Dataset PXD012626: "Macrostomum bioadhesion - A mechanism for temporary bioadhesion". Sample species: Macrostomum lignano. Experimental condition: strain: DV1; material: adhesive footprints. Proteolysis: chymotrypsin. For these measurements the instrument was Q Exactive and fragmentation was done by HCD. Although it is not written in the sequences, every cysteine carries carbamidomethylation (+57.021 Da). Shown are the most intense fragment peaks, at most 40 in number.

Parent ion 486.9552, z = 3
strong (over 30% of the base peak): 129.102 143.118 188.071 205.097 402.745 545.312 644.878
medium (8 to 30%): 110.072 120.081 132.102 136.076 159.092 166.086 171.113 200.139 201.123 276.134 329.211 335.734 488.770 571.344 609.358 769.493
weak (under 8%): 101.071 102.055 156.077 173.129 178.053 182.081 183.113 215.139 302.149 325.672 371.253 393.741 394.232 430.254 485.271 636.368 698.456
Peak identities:
y1 166.086
y6^2+ 402.745
y8^2+ 488.770
y9^2+ 545.312
y10^2+ 609.358
y11^2+ 644.878
y11^3+ 430.254
b2 171.113
y6-17^2+ 394.232
y11-17^2+ 636.368
a2 143.118
int(AK) 200.139
imm. Q 101.071
imm. F 120.081
Matches: {"AVAKIGDQRVRVF": 0.99}
PTMs: none
Formula: C65H111N21O17
Precursor error: -2.0 ppm
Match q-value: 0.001
Measured neutral mass: 1457.844 Da
Order not shown by the fragments: A1-V2, G6-D7, Q8-V12